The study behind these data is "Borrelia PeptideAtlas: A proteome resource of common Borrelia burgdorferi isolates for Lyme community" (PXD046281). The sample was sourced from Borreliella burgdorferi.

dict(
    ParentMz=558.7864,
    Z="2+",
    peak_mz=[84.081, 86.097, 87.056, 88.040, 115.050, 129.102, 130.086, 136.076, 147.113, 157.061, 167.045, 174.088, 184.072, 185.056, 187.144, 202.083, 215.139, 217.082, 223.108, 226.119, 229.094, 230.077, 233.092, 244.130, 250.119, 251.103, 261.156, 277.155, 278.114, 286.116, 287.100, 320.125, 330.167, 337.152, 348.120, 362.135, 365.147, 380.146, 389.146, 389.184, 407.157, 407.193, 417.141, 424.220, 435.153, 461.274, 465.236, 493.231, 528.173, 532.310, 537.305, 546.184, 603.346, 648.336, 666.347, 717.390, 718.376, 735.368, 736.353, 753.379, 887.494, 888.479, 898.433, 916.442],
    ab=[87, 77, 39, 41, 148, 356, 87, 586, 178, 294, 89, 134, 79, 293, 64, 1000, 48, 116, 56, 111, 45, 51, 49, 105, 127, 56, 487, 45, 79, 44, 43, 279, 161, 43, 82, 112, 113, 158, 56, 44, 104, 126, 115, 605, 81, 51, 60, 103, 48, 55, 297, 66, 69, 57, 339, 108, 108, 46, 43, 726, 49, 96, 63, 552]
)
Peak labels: no ion series assigned
Ranking: unassigned
Observed mass: 1115.558 Da